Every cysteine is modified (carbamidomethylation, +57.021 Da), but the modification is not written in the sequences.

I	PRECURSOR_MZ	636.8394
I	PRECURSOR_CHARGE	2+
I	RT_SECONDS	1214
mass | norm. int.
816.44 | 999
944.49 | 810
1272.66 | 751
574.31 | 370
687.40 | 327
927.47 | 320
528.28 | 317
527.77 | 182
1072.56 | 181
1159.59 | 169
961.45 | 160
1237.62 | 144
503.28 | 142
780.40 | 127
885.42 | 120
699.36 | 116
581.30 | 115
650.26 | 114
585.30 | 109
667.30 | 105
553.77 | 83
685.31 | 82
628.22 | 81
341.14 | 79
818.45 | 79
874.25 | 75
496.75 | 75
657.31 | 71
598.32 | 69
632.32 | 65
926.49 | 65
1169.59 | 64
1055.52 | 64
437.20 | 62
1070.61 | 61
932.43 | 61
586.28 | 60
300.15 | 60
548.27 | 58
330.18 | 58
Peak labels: internal-LAD 300.15 | y4 503.28 | y9-H2O^2 527.77 | y5 574.31 | b5 586.28 | y6 687.40 | b6 699.36 | y7 816.44 | b8 885.42 | y8-H2O 926.49 | y8-NH3 927.47 | y8 944.49 | y9-NH3 1055.52 | y9 1072.56 | y10 1159.59 | prec 1272.66
ID: LSQQELADLQK
ID confidence: high
Next best: none in contention
Elemental formula: C54H93N15O20
Monoisotopic mass: 1271.6721 Da
Error: -6.2 ppm
Bonds covered: 8 of 10
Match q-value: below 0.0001
Source protein: Calcium-binding protein NCS-1 (PDIGIT_LOCUS8124, A0A9W4UEP1)
Position in protein: 8-18
Protein's organism: Periconia digitata
Order not fixed by the main ion series: L9-K11

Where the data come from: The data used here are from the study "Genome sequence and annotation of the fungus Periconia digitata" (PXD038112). This one is from Periconia digitata. The sample: strain: Y3 (CNCM I-4278); material: mycelium. Digested with trypsin. Instrument | timsTOF Pro.